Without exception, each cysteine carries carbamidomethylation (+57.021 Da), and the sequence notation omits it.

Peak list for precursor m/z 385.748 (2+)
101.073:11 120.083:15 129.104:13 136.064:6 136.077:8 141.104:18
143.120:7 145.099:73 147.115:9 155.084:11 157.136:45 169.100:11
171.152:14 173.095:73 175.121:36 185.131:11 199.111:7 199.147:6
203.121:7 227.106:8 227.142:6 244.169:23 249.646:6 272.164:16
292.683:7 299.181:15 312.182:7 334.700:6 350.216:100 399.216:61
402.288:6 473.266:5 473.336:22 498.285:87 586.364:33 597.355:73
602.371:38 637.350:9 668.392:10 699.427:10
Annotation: 147.115 (y1 +K), 244.169 (y2 +P), 586.364 (y5 +LTQ), 185.131 (b2 +AL), 129.104 (y1-H2O), 227.142 (y2-NH3), 157.136 (a2), 101.073 (immonium Q)
Sequences that fit:
  ALLTQPK	0.70
  AIITQPK	0.30
Measured neutral mass: 769.481 Da

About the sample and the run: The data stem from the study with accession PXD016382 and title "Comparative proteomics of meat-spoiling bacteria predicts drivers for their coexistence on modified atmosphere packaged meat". Experimental condition: material: bacterial cells; medium: meat simulation medium; time: exponential growth phase. Proteins were subjected to digestion with trypsin. The fragmentation method was HCD, and the measurements were made on Q Exactive HF-X.